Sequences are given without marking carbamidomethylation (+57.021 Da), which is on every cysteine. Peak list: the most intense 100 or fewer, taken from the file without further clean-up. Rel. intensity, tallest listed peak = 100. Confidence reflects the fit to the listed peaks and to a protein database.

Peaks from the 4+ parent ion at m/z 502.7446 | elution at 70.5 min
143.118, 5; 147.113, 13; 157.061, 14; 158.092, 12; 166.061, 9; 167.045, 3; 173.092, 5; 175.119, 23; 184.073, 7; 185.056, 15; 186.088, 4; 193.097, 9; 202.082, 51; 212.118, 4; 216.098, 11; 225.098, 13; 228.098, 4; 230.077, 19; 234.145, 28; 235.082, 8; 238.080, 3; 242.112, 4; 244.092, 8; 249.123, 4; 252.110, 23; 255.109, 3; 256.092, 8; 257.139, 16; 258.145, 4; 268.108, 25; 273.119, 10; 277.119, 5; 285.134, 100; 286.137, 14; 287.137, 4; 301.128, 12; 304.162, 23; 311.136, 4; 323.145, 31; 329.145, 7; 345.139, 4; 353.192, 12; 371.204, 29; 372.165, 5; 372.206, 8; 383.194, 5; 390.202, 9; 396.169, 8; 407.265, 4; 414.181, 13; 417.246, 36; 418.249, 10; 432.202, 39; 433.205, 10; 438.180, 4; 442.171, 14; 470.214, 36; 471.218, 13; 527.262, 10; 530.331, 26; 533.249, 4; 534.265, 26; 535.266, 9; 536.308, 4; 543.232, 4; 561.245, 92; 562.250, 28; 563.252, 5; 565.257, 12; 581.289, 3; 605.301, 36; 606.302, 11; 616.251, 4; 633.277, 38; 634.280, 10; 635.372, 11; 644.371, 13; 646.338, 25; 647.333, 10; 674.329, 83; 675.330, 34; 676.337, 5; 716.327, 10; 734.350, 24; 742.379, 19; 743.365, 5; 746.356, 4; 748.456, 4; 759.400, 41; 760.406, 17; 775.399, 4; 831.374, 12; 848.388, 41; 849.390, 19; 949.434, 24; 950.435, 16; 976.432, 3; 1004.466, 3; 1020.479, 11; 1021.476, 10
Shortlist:
1) FHFEIISNATNEAYHSK, probability 0.99
Mods: none
Elemental formula: C91H130N24O28
Precursor mass error: +0.3 ppm
Intensity explained: 60%
Cleavages seen: 13 of 16
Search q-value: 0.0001
Source protein: Malonyl CoA-acyl carrier protein transacylase (fabD, A0AAW8XGY9)
Residues: 221-237
Protein's organism: Helicobacter pylori
Observed mass: 2006.949 Da
Explained peaks: 147.11 -> y1 | 234.15 -> y2 | 371.20 -> y3 | 534.27 -> y4 | 605.30 -> y5 | 734.35 -> y6 | 848.39 -> y7 | 949.43 -> y8 | 1020.48 -> y9 | 285.13 -> b2 | 432.20 -> b3 | 561.25 -> b4 | 674.33 -> b5 | 353.19 -> y3-H2O | 543.23 -> b4-H2O | 257.14 -> a2 | 533.25 -> a4 | 646.34 -> a5 | 158.09 -> int. NA-CO | 173.09 -> int. AT | 184.07 -> int. SN-H2O | 186.09 -> int. NA | 202.08 -> int. SN | 216.10 -> int. TN | 225.10 -> int. HS | 244.09 -> int. NE | 249.12 -> int. FE-CO | 255.11 -> int. SNA-H2O | 273.12 -> int. SNA | 277.12 -> int. FE | 287.14 -> int. NAT | 301.13 -> int. YH | 345.14 -> int. TNE | 372.17 -> int. AYH | 390.20 -> int. FEI | 527.26 -> int. HFEI | 258.15 -> a2 M+1 | 286.14 -> b2 M+1 | 372.21 -> y3 M+1 | 433.21 -> b3 M+1 | 535.27 -> y4 M+1 | 562.25 -> b4 M+1 | 563.25 -> b4 M+2 | 606.30 -> y5 M+1 | 675.33 -> b5 M+1 | 676.34 -> b5 M+2 | 849.39 -> y7 M+1 | 950.44 -> y8 M+1 | 1021.48 -> y9 M+1

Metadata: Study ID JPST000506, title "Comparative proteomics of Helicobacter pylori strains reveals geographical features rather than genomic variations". Sample conditions: organism: Helicobacter pylori. Proteolytic enzyme: trypsin.